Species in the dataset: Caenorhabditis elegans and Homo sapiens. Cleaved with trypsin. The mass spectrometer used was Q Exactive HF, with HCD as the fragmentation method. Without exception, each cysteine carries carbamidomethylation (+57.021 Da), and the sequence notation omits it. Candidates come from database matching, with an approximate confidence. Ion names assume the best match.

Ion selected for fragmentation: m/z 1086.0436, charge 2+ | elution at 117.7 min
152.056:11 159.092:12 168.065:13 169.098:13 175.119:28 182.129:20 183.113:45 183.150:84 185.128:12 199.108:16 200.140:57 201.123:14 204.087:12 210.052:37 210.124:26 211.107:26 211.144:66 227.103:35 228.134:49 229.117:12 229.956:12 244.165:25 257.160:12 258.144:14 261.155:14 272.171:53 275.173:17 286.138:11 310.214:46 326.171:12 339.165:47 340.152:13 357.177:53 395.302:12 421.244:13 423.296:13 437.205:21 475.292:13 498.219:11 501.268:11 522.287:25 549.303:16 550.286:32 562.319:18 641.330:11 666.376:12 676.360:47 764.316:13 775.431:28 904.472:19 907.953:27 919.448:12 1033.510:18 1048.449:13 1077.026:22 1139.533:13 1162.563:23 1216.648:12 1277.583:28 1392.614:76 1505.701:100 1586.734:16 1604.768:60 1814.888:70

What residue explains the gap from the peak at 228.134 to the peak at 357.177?
Here the gap is 129.043, a match for glutamate (E) with its residue mass of 129.043.

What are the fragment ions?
[(275.173, "y2 +QK"), (475.292, "y4 +SL"), (562.319, "y5 +S"), (676.360, "y6 +N"), (775.431, "y7 +V"), (904.472, "y8 +E"), (1033.510, "y9 +E"), (1162.563, "y10 +E"), (1277.583, "y11 +D"), (1392.614, "y12 +D"), (1505.701, "y13 +I"), (1604.768, "y14 +V"), (1814.888, "y16 +PI"), (907.953, "y16++"), (228.134, "b2 +QV"), (357.177, "b3 +E"), (666.376, "b6 +PIV"), (257.160, "y2-H2O"), (258.144, "y2-NH3"), (1586.734, "y14-H2O"), (210.124, "b2-H2O"), (211.107, "b2-NH3"), (339.165, "b3-H2O"), (340.152, "b3-NH3"), (437.205, "b4-NH3"), (549.303, "b5-H2O"), (550.286, "b5-NH3"), (200.140, "a2"), (1077.026, "prec-H2O++"), (183.113, "internal SL-H2O"), (183.150, "internal PI-CO"), (199.108, "internal EP-CO"), (201.123, "internal SL"), (211.144, "internal PI"), (227.103, "internal EP"), (229.117, "internal VE"), (310.214, "internal PIV"), (326.171, "internal VEP"), (423.296, "internal PIVI")]

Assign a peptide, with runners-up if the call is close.
QVEPIVIDDEEEVNSSLQK, near certain, 99%